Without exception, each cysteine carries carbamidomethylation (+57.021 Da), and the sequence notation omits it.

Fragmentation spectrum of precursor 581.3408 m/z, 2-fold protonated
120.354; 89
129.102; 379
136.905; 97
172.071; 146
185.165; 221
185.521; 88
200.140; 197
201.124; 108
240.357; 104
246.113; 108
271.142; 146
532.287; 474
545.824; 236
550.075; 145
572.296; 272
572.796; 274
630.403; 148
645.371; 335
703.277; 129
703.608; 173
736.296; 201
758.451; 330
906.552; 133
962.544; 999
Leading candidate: AKGFLIGATAGR - 90%
Formula: C52H88N16O14
Theoretical neutral mass: 1160.6666 Da
Error: +0.4 ppm
Observed mass: 1160.667 Da
Fragment ions: 200.140 [b2], 532.287 [y6], 545.824 [y11^2], 630.403 [b6], 645.371 [y7], 758.451 [b8], 962.544 [y10]

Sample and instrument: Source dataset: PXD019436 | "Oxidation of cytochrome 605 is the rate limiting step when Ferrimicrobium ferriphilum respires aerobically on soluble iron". Sample organism: Ferrimicrobium acidiphilum DSM 19497. Sample conditions: strain: DSM 19497; material: cells. Protease used: trypsin. Instrument = Orbitrap Fusion; fragmentation = HCD.